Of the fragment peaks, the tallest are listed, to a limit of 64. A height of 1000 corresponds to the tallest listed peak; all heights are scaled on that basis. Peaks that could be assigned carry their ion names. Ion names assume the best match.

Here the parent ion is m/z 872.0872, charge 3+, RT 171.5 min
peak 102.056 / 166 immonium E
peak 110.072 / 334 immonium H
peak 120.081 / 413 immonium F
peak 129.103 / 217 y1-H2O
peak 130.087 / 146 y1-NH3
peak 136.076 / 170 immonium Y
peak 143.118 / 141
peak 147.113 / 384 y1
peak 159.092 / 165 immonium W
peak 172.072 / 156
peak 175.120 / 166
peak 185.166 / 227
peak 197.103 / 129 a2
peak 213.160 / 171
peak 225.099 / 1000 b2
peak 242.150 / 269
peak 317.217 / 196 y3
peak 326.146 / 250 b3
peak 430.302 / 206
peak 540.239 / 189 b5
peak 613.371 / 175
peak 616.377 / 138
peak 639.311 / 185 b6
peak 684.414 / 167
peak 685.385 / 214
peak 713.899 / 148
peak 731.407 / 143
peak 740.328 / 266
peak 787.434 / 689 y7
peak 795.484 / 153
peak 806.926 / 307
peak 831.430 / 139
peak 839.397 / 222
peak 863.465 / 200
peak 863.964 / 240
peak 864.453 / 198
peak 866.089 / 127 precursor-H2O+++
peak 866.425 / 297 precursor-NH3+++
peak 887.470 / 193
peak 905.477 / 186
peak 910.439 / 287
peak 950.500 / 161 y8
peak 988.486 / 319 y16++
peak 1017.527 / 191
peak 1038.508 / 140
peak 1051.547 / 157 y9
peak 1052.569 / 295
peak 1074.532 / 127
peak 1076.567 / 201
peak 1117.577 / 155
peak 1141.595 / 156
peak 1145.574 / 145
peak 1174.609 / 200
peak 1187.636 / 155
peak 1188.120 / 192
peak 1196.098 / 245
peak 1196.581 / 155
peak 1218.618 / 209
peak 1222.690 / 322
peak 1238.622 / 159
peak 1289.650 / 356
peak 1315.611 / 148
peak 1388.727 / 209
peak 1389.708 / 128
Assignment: SHTDVVPVFEEHWTYPPFEAVK, probability 90%
PTMs: none
Precursor mass error: -5.4 ppm
Explained intensity: 40%
Bond coverage: 9 of 21
Protein match: N-acyl-aliphatic-L-amino acid amidohydrolase (ACY1, A0A8V1AGV2)
Location: 84-105
Neutral mass: 2613.240 Da
Residues whose order the peaks leave open: S1-H2, D4-V5, P7-W13, P16-E19, A20-V21

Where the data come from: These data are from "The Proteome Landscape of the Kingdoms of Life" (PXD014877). Sample details: organism: Gallus gallus; fraction: high-pH fraction 7. The proteins were cleaved with trypsin. Precursors were fragmented using HCD; instrument: Q Exactive.